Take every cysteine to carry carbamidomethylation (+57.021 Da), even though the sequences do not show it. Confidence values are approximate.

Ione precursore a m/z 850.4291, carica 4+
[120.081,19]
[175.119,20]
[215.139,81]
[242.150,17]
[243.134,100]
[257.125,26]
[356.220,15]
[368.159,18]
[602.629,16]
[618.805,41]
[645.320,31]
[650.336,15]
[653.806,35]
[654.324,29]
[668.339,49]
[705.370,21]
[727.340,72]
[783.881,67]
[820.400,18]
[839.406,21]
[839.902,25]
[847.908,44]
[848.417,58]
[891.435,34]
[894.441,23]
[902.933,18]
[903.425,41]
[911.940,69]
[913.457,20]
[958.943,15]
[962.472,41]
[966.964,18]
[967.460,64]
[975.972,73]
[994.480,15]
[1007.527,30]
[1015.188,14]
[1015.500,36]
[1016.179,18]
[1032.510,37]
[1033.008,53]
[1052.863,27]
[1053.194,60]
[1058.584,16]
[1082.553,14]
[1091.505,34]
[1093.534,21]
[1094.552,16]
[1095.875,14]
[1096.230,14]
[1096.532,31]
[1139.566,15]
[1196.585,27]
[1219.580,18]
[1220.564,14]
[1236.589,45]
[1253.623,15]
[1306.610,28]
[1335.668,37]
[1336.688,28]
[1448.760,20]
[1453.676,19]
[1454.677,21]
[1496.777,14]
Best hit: LELCAVHALNN[Deamidated]VLQQQLFSQEAADEICKR
How sure: fair, 75%
Other possibilities: LELCAVHALN[Deamidated]NVLQQQLFSQEAADEICKR (speculative, 25%)
Precursor neutral mass: 3397.687 Da
Peak labels, assuming the first:
175.119 → y1
705.370 → y5
820.400 → y6
891.435 → y7
962.472 → y8
1091.505 → y9
1219.580 → y10
1306.610 → y11
653.806 → y11++
1453.676 → y12
727.340 → y12++
783.881 → y13++
847.908 → y14++
911.940 → y15++
975.972 → y16++
1032.510 → y17++
1139.566 → y19++
1196.585 → y20++
1052.863 → y27+++
1095.875 → y28+++
243.134 → b2
356.220 → b3
894.441 → b8
1007.527 → b9
1236.589 → b11
618.805 → b11++
1335.668 → b12
668.339 → b12++
1448.760 → b13
839.406 → y14-NH3++
902.933 → y15-H2O++
903.425 → y15-NH3++
966.964 → y16-H2O++
967.460 → y16-NH3++
215.139 → a2
242.150 → internal-LQ
257.125 → internal-QQ
120.081 → imm. F
839.902 → y14-NH3++ iso1
848.417 → y14++ iso1
1033.008 → y17++ iso1
1053.194 → y27+++ iso1
1454.677 → y12 iso1

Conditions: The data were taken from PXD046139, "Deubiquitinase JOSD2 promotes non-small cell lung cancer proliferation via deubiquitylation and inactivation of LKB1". This sample is of Homo sapiens origin. 293FT/293T cells expressing JOSD2-HA or JOSD2-SBP (or vector); NP40/RIPA lysis; HA-bead or streptavidin pull-down; on-bead trypsin digestion; LC-MS/MS on a Q Exactive Plus. Experimental condition: material: cell lysate affinity pull-down. Enzyme: trypsin. MS2 spectra: HCD, acquired on Q Exactive Plus.